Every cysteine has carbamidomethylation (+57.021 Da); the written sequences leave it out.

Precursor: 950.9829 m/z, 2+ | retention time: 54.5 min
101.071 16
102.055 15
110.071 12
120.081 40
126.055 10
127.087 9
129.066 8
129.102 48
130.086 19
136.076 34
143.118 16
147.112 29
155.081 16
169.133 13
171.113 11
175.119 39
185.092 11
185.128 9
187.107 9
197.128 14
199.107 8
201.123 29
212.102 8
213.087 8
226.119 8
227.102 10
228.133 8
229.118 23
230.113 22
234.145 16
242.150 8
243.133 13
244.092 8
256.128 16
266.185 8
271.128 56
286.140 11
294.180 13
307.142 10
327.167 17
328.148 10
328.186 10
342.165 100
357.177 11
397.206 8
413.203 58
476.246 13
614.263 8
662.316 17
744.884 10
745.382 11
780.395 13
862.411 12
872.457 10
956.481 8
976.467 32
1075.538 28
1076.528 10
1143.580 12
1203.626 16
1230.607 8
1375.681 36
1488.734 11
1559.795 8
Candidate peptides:
#1 (ac)-DLAALGDKVNSLGETAER	0.99
Mods: acetylation on the N-terminus
Precursor mass error: -1.3 ppm
From protein: Spectrin alpha chain, non-erythrocytic 1 (SPTAN1, Q13813)
Protein positions: 1281-1298
Protein's organism: Homo sapiens
Measured neutral mass: 1899.951 Da
Fragment annotation: 342.165: b3, 413.203: b4, 271.128: b2, 175.119: y1, 1375.681: y13, 976.467: y9, 201.123: internal SL, 1075.538: y10, 662.316: y6, 143.118: internal LG-28, 1203.626: y11, 102.055: imm(E), 476.246: y4, 780.395: y15(2+), 243.133: a2, 862.411: y8, 171.113: internal LG, 286.140: internal LGD, 357.177: internal ALGD, 745.382: y14(2+) iso1, 872.457: y17(2+), 744.884: y14(2+), 185.128: internal LA, 242.150: internal ALG, 1559.795: y15

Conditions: The sample material stems from Homo sapiens. Sample details: run type: fraction series; material: post-mortem brain tissue; clinical group: dementia; fraction: ERLIC fraction 11. Proteolysis: trypsin. The fragmentation method was HCD.